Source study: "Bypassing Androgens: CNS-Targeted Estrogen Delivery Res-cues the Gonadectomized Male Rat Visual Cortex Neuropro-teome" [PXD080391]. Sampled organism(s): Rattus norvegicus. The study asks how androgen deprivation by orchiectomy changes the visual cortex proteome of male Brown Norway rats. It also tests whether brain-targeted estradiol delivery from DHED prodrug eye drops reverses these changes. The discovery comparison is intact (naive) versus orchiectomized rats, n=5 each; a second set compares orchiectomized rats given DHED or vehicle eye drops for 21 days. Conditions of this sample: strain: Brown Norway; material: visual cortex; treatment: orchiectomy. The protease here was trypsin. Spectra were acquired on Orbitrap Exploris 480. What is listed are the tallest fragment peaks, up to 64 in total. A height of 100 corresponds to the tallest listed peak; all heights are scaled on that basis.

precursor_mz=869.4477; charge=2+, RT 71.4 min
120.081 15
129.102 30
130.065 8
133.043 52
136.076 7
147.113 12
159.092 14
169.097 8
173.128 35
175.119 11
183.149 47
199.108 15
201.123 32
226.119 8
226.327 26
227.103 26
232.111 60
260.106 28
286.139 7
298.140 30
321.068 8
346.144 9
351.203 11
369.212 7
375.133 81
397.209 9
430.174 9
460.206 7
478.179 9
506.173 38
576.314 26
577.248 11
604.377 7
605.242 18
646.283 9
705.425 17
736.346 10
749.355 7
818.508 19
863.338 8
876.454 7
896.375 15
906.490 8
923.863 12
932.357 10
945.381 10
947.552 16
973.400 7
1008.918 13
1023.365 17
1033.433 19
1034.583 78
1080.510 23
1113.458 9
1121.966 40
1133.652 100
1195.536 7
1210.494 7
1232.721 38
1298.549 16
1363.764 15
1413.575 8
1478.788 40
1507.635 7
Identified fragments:
mz,ion
129.102,y1-H2O
133.043,a1
147.113,y1
232.111,a2
260.106,b2
346.144,int(VDM)
375.133,b3
478.179,a4
506.173,b4
577.248,a5
604.377,y5
605.242,b5
705.425,y6
818.508,y7
947.552,y8
1034.583,y9
1133.652,y10
1232.721,y11
1363.764,y12
1478.788,y13
Sequence: C[+57.0215]VDMVVSELTSTIRK [high]
Molecular formula: C72H128N20O25S2
Protein match: Dynamin-1 (Dnm1, P21575)
Position in protein: 427-441
Protein's organism: Rattus norvegicus
Order taken from the database: C1-V2, S11-R14